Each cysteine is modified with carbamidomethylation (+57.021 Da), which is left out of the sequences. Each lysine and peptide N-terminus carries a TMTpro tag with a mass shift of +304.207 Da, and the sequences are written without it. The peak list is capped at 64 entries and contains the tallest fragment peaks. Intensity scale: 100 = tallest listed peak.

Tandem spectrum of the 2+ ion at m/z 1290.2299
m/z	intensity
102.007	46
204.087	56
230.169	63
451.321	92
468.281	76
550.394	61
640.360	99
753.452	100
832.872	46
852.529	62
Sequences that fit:
1. YTALVDQEEKEDVK	highly likely
Calculated monoisotopic mass: 2578.4312 Da; Precursor mass error: +5.4 ppm; Cleavages seen: 6 of 13; Taxon: Mus musculus; Stretches of unproven order: T2-A3, D6-D12
Peaks accounted for: 451.321 = y1; 468.281 = b1; 550.394 = y2; 640.360 = b3; 753.452 = b4; 852.529 = b5

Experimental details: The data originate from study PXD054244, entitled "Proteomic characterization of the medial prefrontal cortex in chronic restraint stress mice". Sample from Mus musculus. Sample conditions: material: medial prefrontal cortex. The proteins underwent trypsin digestion. Which instrument? Orbitrap Fusion Lumos.